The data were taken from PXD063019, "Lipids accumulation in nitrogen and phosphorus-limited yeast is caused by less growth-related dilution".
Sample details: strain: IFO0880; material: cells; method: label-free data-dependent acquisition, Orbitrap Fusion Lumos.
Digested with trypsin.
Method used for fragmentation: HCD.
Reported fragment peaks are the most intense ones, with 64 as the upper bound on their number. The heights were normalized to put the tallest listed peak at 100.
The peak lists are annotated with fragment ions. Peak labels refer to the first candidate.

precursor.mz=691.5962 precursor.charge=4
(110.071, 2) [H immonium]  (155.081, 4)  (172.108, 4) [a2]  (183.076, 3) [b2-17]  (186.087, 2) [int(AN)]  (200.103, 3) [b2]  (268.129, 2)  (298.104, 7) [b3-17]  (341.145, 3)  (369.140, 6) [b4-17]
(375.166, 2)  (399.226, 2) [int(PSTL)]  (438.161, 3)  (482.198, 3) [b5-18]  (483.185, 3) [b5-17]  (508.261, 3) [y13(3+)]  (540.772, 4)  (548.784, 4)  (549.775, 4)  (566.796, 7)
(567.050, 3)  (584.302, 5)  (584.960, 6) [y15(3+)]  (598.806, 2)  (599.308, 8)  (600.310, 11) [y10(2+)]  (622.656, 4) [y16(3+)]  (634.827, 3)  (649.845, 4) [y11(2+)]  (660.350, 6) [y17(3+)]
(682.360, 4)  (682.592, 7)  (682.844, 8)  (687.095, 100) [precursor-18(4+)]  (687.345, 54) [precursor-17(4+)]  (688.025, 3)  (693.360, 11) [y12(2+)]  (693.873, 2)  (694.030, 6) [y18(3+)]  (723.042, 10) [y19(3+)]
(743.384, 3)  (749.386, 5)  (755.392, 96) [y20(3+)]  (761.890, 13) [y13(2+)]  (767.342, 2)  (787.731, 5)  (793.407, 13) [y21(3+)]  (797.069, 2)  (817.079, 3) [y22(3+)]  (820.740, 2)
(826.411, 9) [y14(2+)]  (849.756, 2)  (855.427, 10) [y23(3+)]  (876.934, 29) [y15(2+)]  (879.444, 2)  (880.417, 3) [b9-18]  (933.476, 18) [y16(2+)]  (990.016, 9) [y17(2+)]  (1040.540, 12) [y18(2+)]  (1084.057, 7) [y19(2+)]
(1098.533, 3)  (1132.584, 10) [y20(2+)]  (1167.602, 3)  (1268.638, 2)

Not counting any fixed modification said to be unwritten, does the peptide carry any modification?
No, none to report.

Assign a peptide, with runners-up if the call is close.
- QADANPSTLLTEHSVPQRENEAVTR (almost certain)

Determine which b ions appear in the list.
b2.

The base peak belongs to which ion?
m/z 687.095, ion precursor-18(4+), the whole peptide after loss of water.